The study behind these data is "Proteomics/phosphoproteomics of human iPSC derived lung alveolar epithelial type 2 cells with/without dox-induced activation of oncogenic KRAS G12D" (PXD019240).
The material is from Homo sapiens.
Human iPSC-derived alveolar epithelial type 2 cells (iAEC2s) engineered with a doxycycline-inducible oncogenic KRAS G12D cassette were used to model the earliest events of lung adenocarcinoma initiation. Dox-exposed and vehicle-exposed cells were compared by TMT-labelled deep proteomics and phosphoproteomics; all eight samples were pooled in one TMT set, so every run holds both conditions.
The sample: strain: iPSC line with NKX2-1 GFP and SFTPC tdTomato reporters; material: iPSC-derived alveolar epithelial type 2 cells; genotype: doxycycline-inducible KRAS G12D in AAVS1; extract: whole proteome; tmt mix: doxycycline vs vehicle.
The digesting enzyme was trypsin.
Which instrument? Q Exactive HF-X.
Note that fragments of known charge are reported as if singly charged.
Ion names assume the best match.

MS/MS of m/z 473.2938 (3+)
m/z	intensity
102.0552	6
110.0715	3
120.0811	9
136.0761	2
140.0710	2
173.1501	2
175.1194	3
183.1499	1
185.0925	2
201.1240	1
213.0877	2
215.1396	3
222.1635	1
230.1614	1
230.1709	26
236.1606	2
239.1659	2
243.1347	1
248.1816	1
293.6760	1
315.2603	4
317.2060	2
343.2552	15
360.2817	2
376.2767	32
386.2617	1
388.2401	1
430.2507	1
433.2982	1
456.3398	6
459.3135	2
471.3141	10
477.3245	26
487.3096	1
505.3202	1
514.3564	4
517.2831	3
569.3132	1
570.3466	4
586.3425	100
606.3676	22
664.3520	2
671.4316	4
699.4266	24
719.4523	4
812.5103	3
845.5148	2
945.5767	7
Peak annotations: 102.0552 imm E, 215.1396 internal-LE-CO, 230.1614 y2-H2O++, 230.1709 tag ion, 239.1659 y2++, 243.1347 internal-LE, 315.2603 a1+, 343.2552 b1+, 376.2767 y1+, 459.3135 y2-H2O+, 471.3141 b2+, 477.3245 y2+, 569.3132 b3-NH3+, 586.3425 b3+, 606.3676 y3+, 671.4316 a4+, 699.4266 b4+, 719.4523 y4+, 812.5103 b5+
Hits:
  [TMT6plex]-LQDLLETK[TMT6plex]	99%
Modified residues: a TMT 6/10/11-plex tag on the N-terminus and a TMT 6/10/11-plex tag on K8
Intensity explained: 80%
Cleavages seen: 7 of 7
Protein's organism: Homo sapiens
Residues the ladder does not order: none